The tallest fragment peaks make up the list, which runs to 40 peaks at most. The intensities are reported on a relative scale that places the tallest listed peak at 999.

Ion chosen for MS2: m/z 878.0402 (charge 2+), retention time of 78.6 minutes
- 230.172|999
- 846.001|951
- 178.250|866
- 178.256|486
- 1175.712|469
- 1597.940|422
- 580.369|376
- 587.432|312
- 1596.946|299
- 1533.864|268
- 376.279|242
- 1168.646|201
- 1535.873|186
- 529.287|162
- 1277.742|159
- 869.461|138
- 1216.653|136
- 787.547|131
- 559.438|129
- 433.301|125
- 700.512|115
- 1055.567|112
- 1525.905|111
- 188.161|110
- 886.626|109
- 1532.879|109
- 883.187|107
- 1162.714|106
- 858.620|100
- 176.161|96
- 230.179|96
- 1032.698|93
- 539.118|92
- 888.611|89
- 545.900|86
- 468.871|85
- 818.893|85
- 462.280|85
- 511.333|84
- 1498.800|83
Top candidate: (tmt)-K(tmt)LSVSSDFGK(tmt) - 99%
PTMs: a TMT 6/10/11-plex tag on the N-terminus, a TMT 6/10/11-plex tag on K1 and a TMT 6/10/11-plex tag on K10
Formula: C71[13C]12H138N15[15N]3O22
Calculated monoisotopic mass: 1754.0547 Da
Species: Desulfitobacterium hafniense
Order taken from the database: S5-D7
Annotated peaks:
tag ion: 230.172
y1: 376.279
y2: 433.301
a1: 559.438
y3: 580.369
b1: 587.432
b2: 700.512
b3: 787.547
a4: 858.620
y6: 869.461
b4: 886.626
y8: 1055.567
y9: 1168.646
b7: 1175.712

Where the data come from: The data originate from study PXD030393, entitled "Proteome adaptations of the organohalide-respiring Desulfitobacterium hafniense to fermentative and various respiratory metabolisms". Taxonomy: Desulfitobacterium hafniense DCB-2. Experimental condition: strain: DCB-2; material: cells; extract: OFF-Gel peptide fraction; fraction: 11. Proteolysis was carried out with trypsin. Note that the data were acquired on Orbitrap Fusion Lumos with HCD fragmentation.